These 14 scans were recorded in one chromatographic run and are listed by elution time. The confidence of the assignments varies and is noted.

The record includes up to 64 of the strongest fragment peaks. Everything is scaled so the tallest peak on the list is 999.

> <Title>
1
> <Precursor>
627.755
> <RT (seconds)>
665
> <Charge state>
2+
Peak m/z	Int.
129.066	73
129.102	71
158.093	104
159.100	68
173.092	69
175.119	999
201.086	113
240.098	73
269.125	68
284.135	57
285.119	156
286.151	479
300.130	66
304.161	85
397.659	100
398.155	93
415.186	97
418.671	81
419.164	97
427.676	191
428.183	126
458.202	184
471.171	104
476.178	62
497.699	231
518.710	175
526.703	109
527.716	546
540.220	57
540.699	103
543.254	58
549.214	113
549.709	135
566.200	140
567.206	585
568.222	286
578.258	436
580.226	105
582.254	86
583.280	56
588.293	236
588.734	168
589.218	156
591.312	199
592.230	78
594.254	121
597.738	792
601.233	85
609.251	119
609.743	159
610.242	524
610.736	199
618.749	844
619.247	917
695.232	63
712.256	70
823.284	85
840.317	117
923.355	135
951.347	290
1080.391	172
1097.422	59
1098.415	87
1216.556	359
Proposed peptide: AEAEQQQQER + a calcium ion in place of two protons (+37.947 Da) (site open)
Assignment confidence: high, 90%
Protein match: Phakinin (BFSP2, Q13515)
Residues: 379-388
Explained peaks: 175.119: y1, 304.161: y2, 527.716: y8²⁺, 592.230: y9²⁺, 201.086: b2, 695.232: b6, 823.284: b7, 951.347: b8, 1080.391: b9, 158.093: y1-NH3, 286.151: y2-H2O, 415.186: y3-NH3, 543.254: y4-NH3, 518.710: y8-H2O²⁺, 173.092: a2, 923.355: a8, 618.749: precursor-H2O²⁺, 619.247: precursor-NH3²⁺

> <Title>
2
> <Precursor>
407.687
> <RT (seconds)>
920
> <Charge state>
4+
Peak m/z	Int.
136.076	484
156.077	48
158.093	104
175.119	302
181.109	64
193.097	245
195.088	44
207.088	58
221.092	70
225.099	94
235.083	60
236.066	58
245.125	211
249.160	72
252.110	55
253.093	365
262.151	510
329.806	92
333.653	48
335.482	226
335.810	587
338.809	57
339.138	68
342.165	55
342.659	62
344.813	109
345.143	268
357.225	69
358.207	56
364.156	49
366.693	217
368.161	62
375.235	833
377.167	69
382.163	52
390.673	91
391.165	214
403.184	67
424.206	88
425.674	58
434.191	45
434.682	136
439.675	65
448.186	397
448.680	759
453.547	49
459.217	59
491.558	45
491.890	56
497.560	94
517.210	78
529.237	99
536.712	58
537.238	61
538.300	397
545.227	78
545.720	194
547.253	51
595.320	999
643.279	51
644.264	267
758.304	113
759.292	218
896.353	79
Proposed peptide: HN(deam)ERQDDHGYISR
Assignment confidence: moderate, 70%
Alternative assignments: HNERQ(deam)DDHGYISR (very low, 25%)
Protein match: Alpha-crystallin A chain (CRYAA, P02489)
Residues: 100-112
Explained peaks, assuming the first: 175.119: y1, 262.151: y2, 375.235: y3, 538.300: y4, 595.320: y5, 366.693: y6²⁺, 424.206: y7²⁺, 459.217: y11³⁺, 497.560: y12³⁺, 253.093: b2, 333.653: b5²⁺, 391.165: b6²⁺, 896.353: b7, 448.680: b7²⁺, 517.210: b8²⁺, 345.143: b8³⁺, 545.720: b9²⁺, 158.093: y1-NH3, 245.125: y2-NH3, 357.225: y3-H2O, 358.207: y3-NH3, 537.238: y9-NH3²⁺, 235.083: b2-H2O, 236.066: b2-NH3, 382.163: b6-H2O²⁺, 439.675: b7-H2O²⁺, 536.712: b9-H2O²⁺, 225.099: a2, 403.184: precursor-H2O⁴⁺, 193.097: int GY-CO, 195.088: int HG, 221.092: int GY, 529.237: int N(deam)ERQ, 136.076: Y immonium

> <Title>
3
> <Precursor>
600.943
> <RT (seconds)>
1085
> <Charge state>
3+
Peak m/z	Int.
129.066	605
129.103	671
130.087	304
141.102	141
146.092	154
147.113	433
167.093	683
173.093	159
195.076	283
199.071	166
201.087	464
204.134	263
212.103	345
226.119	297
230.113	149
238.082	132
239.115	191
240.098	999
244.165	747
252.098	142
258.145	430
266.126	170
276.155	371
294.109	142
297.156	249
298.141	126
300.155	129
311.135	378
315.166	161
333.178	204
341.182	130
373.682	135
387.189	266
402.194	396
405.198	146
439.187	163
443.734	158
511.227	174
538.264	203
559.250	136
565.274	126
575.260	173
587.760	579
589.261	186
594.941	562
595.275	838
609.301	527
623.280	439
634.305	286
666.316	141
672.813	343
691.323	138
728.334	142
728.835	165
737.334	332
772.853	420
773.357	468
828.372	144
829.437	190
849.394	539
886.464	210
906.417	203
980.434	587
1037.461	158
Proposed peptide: QQAEVAH(cam)MSQTQEEK
Assignment confidence: moderate, 70%
Alternative assignments: QQAEVAHM(cam)SQTQEEK (very low, 5%)
Explained peaks, assuming the first: 147.113: y1, 276.155: y2, 405.198: y3, 634.305: y5, 849.394: y7, 980.434: y8, 587.760: y9²⁺, 623.280: y10²⁺, 672.813: y11²⁺, 737.334: y12²⁺, 772.853: y13²⁺, 129.103: y1-H2O, 130.087: y1-NH3, 258.145: y2-H2O, 387.189: y3-H2O, 728.334: y12-H2O²⁺, 828.372: y14-NH3²⁺, 239.115: b2-H2O, 240.098: b2-NH3, 311.135: b3-NH3, 538.264: b5-H2O, 609.301: b6-H2O, 402.194: b7-H2O²⁺, 511.227: b9-H2O²⁺, 575.260: b10-H2O²⁺, 594.941: precursor-H2O³⁺, 173.093: int AE-CO, 201.087: int AE, 212.103: int QT-H2O, 230.113: int QT, 266.126: int AH(cam), 300.155: int AEV, 595.275: precursor-H2O³⁺ isotope, 728.835: y12-H2O²⁺ isotope, 773.357: y13²⁺ isotope

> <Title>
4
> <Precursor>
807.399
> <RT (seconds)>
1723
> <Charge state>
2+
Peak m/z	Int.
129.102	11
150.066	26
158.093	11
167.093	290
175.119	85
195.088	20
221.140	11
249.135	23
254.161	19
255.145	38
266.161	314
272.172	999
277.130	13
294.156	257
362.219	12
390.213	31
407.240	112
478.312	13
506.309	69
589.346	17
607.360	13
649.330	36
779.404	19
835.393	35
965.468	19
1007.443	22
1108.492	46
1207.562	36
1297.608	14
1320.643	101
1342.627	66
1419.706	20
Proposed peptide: no reliable match

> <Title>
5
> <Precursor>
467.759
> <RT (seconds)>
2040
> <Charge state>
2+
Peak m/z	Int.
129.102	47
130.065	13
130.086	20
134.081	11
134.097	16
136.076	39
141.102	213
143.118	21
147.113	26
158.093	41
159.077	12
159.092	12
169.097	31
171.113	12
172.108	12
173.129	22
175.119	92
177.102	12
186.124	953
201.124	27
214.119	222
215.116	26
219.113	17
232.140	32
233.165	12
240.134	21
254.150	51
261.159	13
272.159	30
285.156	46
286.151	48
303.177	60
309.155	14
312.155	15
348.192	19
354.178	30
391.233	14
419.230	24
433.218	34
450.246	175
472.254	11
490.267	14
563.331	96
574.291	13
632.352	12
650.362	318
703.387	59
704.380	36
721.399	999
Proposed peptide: (cam)-GVASLFAGR
Assignment confidence: moderate, 70%
Explained peaks: 175.119: y1, 232.140: y2, 303.177: y3, 450.246: y4, 563.331: y5, 650.362: y6, 721.399: y7, 214.119: b2, 285.156: b3, 158.093: y1-NH3, 215.116: y2-NH3, 286.151: y3-NH3, 433.218: y4-NH3, 354.178: b4-H2O, 186.124: a2, 143.118: int VA-CO, 159.077: int AS, 171.113: int VA, 173.129: int SL-CO, 201.124: int SL, 219.113: int FA, 233.165: int LF-CO, 254.150: int ASL-H2O, 261.159: int LF, 272.159: int ASL, 348.192: int SLF, 419.230: int ASLF

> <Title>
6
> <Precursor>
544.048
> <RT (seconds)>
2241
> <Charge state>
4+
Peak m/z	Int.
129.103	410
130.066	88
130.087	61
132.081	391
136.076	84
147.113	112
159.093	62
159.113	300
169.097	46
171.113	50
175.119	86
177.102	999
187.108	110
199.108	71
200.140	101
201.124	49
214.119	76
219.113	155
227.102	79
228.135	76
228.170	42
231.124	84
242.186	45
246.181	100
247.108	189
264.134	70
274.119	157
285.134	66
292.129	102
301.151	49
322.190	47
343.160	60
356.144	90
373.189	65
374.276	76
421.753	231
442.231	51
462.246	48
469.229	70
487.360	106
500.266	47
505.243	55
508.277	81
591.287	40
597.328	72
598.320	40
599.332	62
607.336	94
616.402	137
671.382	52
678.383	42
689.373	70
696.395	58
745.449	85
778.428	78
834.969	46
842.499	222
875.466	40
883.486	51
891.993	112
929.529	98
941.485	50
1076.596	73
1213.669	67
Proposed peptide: (cam)-FSVNLDVKHFSPEELKVK
Assignment confidence: moderate, 70%
Explained peaks: 147.113: y1, 246.181: y2, 374.276: y3, 487.360: y4, 616.402: y5, 745.449: y6, 842.499: y7, 421.753: y7²⁺, 929.529: y8, 1076.596: y9, 1213.669: y10, 607.336: y10²⁺, 671.382: y11²⁺, 778.428: y13²⁺, 834.969: y14²⁺, 891.993: y15²⁺, 292.129: b2, 505.243: b4, 129.103: y1-H2O, 130.087: y1-NH3, 228.170: y2-H2O, 883.486: y15-NH3²⁺, 274.119: b2-H2O, 373.189: b3-H2O, 177.102: a1, 264.134: a2, 159.113: int SV-CO, 169.097: int SV-H2O, 187.108: int SV, 199.108: int PE-CO, 200.140: int NL-CO, 214.119: int VN, 227.102: int PE, 228.135: int NL, 242.186: int LK, 285.134: int HF, 301.151: int SVN, 343.160: int NLD, 356.144: int PEE, 442.231: int VNLD, 469.229: int PEEL, 597.328: int PEELK, 696.395: int PEELKV

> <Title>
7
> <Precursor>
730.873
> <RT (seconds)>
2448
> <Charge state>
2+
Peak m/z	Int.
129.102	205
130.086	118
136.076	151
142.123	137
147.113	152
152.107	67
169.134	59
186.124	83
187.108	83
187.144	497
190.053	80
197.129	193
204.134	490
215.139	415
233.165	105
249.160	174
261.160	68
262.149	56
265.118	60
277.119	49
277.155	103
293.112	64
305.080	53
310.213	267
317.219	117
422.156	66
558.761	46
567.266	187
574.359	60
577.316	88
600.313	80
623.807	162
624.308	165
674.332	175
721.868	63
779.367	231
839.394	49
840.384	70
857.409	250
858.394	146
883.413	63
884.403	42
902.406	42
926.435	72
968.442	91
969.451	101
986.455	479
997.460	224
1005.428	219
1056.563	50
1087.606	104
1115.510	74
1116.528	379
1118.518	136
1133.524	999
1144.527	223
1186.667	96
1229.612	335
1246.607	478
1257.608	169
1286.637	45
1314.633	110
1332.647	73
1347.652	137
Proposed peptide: LTIFEQENFLGK plus a sodium ion in place of a proton (+21.982 Da), site not determined
Assignment confidence: high, 90%
Protein match: Beta-crystallin A4 (CRYBA4, P53673)
Residues: 107-118
Explained peaks: 147.113: y1, 204.134: y2, 317.219: y3, 857.409: y7, 986.455: y8, 1133.524: y9, 567.266: y9²⁺, 1246.607: y10, 623.807: y10²⁺, 1347.652: y11, 674.332: y11²⁺, 215.139: b2, 883.413: b7, 997.460: b8, 1144.527: b9, 1257.608: b10, 1314.633: b11, 129.102: y1-H2O, 130.086: y1-NH3, 186.124: y2-H2O, 187.108: y2-NH3, 839.394: y7-H2O, 840.384: y7-NH3, 968.442: y8-H2O, 1115.510: y9-H2O, 197.129: b2-H2O, 310.213: b3-H2O, 187.144: a2, 1116.528: a9, 1229.612: a10, 1286.637: a11, 721.868: precursor-H2O²⁺, 233.165: int IF-CO, 261.160: int IF, 277.119: int FE, 624.308: y10²⁺ isotope, 969.451: y8-H2O isotope

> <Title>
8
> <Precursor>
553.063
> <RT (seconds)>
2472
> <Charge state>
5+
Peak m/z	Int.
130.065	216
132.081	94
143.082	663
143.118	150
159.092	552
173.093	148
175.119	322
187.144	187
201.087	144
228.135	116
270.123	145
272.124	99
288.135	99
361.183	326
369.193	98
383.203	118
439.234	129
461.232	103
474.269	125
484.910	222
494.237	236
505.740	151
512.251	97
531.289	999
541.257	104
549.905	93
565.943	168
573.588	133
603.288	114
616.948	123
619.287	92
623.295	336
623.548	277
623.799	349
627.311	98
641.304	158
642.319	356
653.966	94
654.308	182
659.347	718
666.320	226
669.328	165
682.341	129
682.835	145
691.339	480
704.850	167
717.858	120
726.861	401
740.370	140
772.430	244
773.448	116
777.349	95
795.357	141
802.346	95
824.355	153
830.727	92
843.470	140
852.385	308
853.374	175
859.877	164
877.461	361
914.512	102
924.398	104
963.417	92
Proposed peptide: no peptide assigned

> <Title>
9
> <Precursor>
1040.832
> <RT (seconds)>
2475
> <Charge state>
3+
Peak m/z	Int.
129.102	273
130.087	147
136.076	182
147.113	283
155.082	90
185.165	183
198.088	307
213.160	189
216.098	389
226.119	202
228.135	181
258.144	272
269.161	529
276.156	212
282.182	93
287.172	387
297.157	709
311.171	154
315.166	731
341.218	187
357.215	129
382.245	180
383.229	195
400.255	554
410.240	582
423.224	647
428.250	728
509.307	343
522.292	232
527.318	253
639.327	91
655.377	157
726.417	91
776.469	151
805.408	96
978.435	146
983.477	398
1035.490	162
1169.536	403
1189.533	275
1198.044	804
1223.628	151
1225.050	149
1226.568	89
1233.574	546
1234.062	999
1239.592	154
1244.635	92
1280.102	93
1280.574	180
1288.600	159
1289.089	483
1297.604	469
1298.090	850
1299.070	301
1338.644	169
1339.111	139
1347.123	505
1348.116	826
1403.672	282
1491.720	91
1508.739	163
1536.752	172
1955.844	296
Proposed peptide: AGSVLVQAGPWVGYEQANC(cam)KGEQFVFEK + a sodium ion in place of a proton (+21.982 Da) (site open)
Assignment confidence: high, 90%
Protein match: Beta-crystallin B2 (CRYBB2, P43320)
Residues: 49-76
Explained peaks: 147.113: y1, 276.156: y2, 423.224: y3, 522.292: y4, 983.477: y8, 1955.844: y16, 978.435: y16²⁺, 1169.536: y19²⁺, 1198.044: y20²⁺, 1233.574: y21²⁺, 1297.604: y22²⁺, 1347.123: y23²⁺, 1403.672: y24²⁺, 216.098: b3, 315.166: b4, 428.250: b5, 527.318: b6, 655.377: b7, 726.417: b8, 1536.752: b15, 1226.568: b23²⁺, 129.102: y1-H2O, 130.087: y1-NH3, 258.144: y2-H2O, 1189.533: y20-NH3²⁺, 1225.050: y21-NH3²⁺, 1288.600: y22-H2O²⁺, 1289.089: y22-NH3²⁺, 198.088: b3-H2O, 297.157: b4-H2O, 410.240: b5-H2O, 509.307: b6-H2O, 287.172: a4, 400.255: a5, 155.082: int GP, 185.165: int VL-CO, 213.160: int VL, 226.119: int AGP, 228.135: int VQ, 341.218: int LVQ, 357.215: int GSVL, 136.076: Y immonium

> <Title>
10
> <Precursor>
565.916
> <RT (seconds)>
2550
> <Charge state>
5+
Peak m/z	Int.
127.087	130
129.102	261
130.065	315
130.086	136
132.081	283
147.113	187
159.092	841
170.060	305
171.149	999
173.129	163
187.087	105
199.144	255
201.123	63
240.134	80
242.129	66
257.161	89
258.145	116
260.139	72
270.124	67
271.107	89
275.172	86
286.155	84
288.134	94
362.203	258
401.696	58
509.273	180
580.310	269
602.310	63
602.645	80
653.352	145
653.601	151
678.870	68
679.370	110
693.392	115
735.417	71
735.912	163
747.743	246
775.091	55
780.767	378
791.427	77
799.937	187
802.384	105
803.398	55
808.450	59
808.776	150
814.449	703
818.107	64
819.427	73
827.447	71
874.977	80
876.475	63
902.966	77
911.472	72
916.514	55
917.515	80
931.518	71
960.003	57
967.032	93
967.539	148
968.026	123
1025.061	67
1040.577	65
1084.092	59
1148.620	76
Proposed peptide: VVWTVFREPIQ(deam)LHREQILAFSQK
Assignment confidence: low, 50%
Alternative assignments: VVWTVFREPIQLHREQ(deam)ILAFSQK (low, 45%)
Protein match: Carbonic anhydrase 4 (CA4, P22748)
Residues: 233-255
Explained peaks, assuming the first: 147.113: y1, 275.172: y2, 362.203: y3, 509.273: y4, 580.310: y5, 693.392: y6, 799.937: y13²⁺, 747.743: y18³⁺, 780.767: y19³⁺, 814.449: y20³⁺, 876.475: y21³⁺, 199.144: b2, 678.870: b11²⁺, 735.417: b12²⁺, 129.102: y1-H2O, 130.086: y1-NH3, 257.161: y2-H2O, 258.145: y2-NH3, 917.515: y8-NH3, 791.427: y13-NH3²⁺, 171.149: a2, 173.129: int TV-CO, 201.123: int TV, 260.139: int WT-CO, 270.124: int WT-H2O, 286.155: int VW, 288.134: int WT, 159.092: W immonium, 679.370: b11²⁺ isotope

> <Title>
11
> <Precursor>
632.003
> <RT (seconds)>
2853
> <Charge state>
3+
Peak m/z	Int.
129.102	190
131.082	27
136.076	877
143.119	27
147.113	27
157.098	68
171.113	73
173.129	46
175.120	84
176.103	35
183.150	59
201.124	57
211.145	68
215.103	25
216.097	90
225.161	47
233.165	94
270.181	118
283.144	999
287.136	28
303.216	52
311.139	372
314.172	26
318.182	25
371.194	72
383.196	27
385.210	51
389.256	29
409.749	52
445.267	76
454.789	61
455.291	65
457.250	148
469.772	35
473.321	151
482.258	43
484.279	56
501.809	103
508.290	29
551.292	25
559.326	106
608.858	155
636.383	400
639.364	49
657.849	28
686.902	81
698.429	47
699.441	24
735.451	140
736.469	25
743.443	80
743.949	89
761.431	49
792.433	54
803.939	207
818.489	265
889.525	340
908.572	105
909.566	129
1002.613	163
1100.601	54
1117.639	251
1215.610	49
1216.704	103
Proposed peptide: YFLGVVDLAT(ph)VYGLRK
Assignment confidence: very high, 99%
Share of listed intensity explained: 76%
Bond coverage: 9 of 15
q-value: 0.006
Protein match: Phosphatidylinositol 4-phosphate 5-kinase-like protein 1 (PIP5KL1, Q5T9C9)
Residues: 342-357
Explained peaks: 147.113: y1, 303.216: y2, 473.321: y4, 636.383: y5, 735.451: y6, 1100.601: y9, 1215.610: y10, 657.849: y11²⁺, 792.433: y14²⁺, 311.139: b2, 129.102: y1-H2O, 818.489: y7-H3PO4, 409.749: y7-H3PO4²⁺, 889.525: y8-H3PO4, 445.267: y8-H3PO4²⁺, 1002.613: y9-H3PO4, 501.809: y9-H3PO4²⁺, 1117.639: y10-H3PO4, 559.326: y10-H3PO4²⁺, 1216.704: y11-H3PO4, 608.858: y11-H3PO4²⁺, 686.902: y13-H3PO4²⁺, 743.443: y14-H3PO4²⁺, 283.144: a2, 143.119: int LG-CO, 157.098: int GV, 171.113: int LG, 215.103: int VD, 270.181: int LGV, 314.172: int VVD, 318.182: int FLG, 371.194: int GVVD, 136.076: Y immonium, 743.949: y14-H3PO4²⁺ isotope

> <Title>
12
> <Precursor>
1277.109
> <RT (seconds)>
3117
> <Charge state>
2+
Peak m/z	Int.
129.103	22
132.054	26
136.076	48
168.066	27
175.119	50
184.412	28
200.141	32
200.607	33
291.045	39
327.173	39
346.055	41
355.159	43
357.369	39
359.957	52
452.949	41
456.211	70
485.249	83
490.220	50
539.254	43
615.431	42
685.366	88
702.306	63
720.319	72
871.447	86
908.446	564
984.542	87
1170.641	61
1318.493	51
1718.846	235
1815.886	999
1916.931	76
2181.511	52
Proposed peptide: YN(deam)GSLTTPPC(cam)YQSVLWTVFYR
Assignment confidence: high, 90%
Share of listed intensity explained: 75%
Bond coverage: 9 of 20
Protein match: Carbonic anhydrase 14 (CA14, Q9ULX7)
Residues: 212-232
Explained peaks: 175.119: y1, 485.249: y3, 685.366: y5, 871.447: y6, 984.542: y7, 1170.641: y9, 1718.846: y13, 1815.886: y14, 908.446: y14²⁺, 1916.931: y15, 720.319: b7-H2O, 136.076: Y immonium

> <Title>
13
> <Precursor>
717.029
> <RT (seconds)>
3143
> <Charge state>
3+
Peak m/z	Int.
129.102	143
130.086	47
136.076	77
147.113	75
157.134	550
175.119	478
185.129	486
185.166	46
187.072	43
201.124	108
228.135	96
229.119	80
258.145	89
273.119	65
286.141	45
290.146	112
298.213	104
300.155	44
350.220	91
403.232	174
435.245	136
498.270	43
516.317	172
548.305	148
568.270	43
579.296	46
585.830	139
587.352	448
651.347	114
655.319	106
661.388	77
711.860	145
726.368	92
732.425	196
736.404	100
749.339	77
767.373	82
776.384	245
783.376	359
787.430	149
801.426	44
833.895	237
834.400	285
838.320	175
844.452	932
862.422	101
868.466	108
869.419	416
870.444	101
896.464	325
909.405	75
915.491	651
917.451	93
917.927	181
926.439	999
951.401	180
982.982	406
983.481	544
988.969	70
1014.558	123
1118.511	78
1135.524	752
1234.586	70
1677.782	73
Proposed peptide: ALINADELASDVAGAEALLDR with a sodium ion in place of a proton (+21.982 Da) (unlocalised)
Assignment confidence: high, 90%
Protein match: Spectrin alpha chain, non-erythrocytic 1 (SPTAN1, Q13813)
Residues: 382-402
Explained peaks: 175.119: y1, 290.146: y2, 403.232: y3, 516.317: y4, 587.352: y5, 787.430: y7, 844.452: y8, 915.491: y9, 1014.558: y10, 776.384: y15²⁺, 833.895: y16²⁺, 869.419: y17²⁺, 926.439: y18²⁺, 982.982: y19²⁺, 185.129: b2, 298.213: b3, 749.339: b7, 862.422: b8, 1135.524: b11, 1234.586: b12, 273.119: y2-NH3, 767.373: y15-H2O²⁺, 917.927: y18-NH3²⁺, 157.134: a2, 187.072: int AD, 201.124: int LD-CO, 228.135: int IN, 229.119: int LD, 286.141: int DVA, 834.400: y16²⁺ isotope, 983.481: y19²⁺ isotope

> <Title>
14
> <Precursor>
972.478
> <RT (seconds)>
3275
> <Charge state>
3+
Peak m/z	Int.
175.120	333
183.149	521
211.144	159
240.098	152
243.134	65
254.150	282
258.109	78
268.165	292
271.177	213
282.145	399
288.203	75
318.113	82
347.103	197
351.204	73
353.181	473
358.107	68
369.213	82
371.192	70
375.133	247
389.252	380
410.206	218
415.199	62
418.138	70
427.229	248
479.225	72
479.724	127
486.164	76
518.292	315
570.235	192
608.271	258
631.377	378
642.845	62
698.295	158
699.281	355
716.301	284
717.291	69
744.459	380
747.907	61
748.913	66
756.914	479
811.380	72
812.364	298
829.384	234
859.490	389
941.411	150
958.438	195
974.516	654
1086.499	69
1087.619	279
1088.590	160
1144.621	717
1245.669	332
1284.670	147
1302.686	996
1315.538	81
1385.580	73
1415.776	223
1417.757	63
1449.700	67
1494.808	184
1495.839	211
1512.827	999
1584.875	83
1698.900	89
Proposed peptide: no confident match

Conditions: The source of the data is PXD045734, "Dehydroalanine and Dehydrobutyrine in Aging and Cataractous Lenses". Taxon: Homo sapiens. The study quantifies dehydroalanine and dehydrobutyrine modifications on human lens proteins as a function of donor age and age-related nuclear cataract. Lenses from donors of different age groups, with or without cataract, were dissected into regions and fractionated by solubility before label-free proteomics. Conditions of this sample: material: lens fiber cells; extract: urea-insoluble fraction. Digested with trypsin. The mass spectrometer used was Q Exactive, with HCD as the fragmentation method.